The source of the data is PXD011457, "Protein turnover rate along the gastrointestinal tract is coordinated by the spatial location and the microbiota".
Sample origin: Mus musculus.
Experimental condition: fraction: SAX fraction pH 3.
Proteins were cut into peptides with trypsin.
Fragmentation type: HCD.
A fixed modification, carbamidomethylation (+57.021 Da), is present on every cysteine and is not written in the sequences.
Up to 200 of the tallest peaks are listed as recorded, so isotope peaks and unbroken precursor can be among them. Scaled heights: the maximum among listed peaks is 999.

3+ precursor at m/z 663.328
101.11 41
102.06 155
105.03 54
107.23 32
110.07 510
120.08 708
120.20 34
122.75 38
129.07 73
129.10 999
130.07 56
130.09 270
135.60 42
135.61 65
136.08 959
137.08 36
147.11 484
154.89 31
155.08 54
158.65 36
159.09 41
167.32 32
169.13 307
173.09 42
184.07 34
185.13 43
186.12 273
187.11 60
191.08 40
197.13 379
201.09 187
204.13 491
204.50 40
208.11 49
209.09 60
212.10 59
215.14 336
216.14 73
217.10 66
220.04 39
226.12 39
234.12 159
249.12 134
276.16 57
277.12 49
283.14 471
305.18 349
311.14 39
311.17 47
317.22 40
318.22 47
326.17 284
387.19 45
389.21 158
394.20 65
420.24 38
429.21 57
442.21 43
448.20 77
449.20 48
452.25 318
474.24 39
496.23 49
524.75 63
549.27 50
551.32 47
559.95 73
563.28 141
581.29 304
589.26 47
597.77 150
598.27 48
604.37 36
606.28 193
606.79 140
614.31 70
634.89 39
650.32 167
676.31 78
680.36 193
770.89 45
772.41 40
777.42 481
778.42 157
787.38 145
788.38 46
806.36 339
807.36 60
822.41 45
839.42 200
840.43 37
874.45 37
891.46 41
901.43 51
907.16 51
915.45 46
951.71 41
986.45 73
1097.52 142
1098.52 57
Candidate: YFHSRDYKNPVEFTGK
Match probability: 0.99
Other possibilities: nothing close
Modifications: none | Molecular formula: C92H130N24O26 | Bond coverage: 11 of 15 | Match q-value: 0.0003 | Observed mass: 1986.962 Da | Order taken from the database: Y1-F2, S4-D6, Y7-K8
Identified fragments: 147.11 y1 +K | 204.13 y2 +G | 305.18 y3 +T | 452.25 y4 +F | 581.29 y5 +E | 680.36 y6 +V | 777.42 y7 +P | 389.21 y7 2+ | 891.46 y8 +N | 770.89 y13 2+ | 839.42 y14 2+ +H | 559.95 y14 3+ | 311.14 b2 +YF | 448.20 b3 +H | 806.36 b6 +SRD | 1097.52 b8 +YK | 549.27 b8 2+ | 606.28 b9 2+ +N | 129.10 y1-H2O | 130.09 y1-NH3 | 186.12 y2-H2O | 187.11 y2-NH3 | 563.28 y5-H2O | 597.77 b9-NH3 2+ | 283.14 a2 | 169.13 int(PV-CO) | 197.13 int(PV) | 212.10 int(NP) | 249.12 int(FT) | 277.12 int(EF) | 311.17 int(NPV) | 326.17 int(PVE) | 496.23 int(HSRD) | 101.11 immonium K | 102.06 immonium E | 110.07 immonium H | 120.08 immonium F | 136.08 immonium Y | 137.08 immonium Y iso1 | 449.20 b3 iso1 | 598.27 b9-NH3 2+ iso1 | 606.79 b9 2+ iso1 | 778.42 y7 iso1 | 807.36 b6 iso1 | 1098.52 b8 iso1